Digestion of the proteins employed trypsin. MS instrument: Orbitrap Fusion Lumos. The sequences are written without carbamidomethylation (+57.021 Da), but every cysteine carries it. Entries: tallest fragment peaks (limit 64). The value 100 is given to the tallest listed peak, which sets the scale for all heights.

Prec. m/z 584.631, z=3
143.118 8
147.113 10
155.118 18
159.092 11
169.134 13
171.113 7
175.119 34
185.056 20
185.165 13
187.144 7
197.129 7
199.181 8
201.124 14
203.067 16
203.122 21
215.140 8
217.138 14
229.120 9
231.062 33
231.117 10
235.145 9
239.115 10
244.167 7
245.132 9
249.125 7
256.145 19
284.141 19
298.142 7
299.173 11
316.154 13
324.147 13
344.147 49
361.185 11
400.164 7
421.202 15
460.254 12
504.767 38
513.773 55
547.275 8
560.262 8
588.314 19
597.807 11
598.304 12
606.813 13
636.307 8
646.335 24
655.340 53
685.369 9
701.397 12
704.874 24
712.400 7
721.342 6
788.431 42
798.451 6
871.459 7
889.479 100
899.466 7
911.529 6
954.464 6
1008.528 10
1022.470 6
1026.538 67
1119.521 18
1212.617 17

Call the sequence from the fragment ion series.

Charge 3+ and m/z 584.631 put the neutral mass of the precursor at 1750.871 Da.

y ladder as read from the C-terminus, with water plus a proton (19.018) as the base:
y1 175.119: +156.101 = R
y ion 361.185: +186.066 = maybe W, or A + D, or E + G; order not shown
y ion 460.254: +99.069 = V
y ion 588.314: +128.060 = Q
y ion 701.397: +113.083 = L/I
y ion 788.431: +87.034 = S
y ion 889.479: +101.048 = T
y ion 1026.538: +137.059 = H
y ion 1212.617: +186.079 = W
From: last y ion; to: whole peptide (MH+); difference: 539.26 = a stretch of undetermined residues

In the b series, reading runs from the N-terminus and begins at a proton (1.007):
b2 231.062: +230.055 = possibly D + D
b3 344.147: +113.085 = L/I

b 344.147 plus y 1212.617 differs from the neutral mass plus two protons by 196.12 = maybe P + V; order not shown

From these steps alone: [gap 230.055]L[gap 196.12]WHTSLQV[gap 186.066]R. L is written for L/I.

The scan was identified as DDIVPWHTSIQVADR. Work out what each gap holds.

DD weighs 230.054, for the gap of 230.055.
VP weighs 196.121, for the gap of 196.12.
AD weighs 186.064, for the gap of 186.066.
Total: 1750.864 Da calculated, 1750.871 Da from the precursor.

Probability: 99%
Matched peaks:
* 889.479 = y8
* 1026.538 = y9
* 513.773 = y9^2
* 655.340 = y11^2
* 344.147 = b3
* 788.431 = y7
* 504.767 = y9-18^2
* 175.119 = y1
* 231.062 = b2
* 646.335 = y11-18^2
* 704.874 = y12^2
* 256.145 = internal PW-28
* 284.141 = internal PW
* 588.314 = y5
* 1212.617 = y10
* 203.067 = a2
* 421.202 = internal PWH
* 201.124 = internal SI
* 606.813 = y10^2
* 324.147 = internal WH
* 169.134 = internal VP-28
* 316.154 = a3
* 460.254 = y4
* 701.397 = y6
* 598.304 = y10-17^2
* 299.173 = internal QVA
* 361.185 = y3
* 597.807 = y10-18^2
* 159.092 = immonium W
* 1008.528 = y9-18
* 239.115 = internal HT
* 229.120 = internal DI
* 143.118 = internal VA-28
* 197.129 = internal VP
* 171.113 = internal VA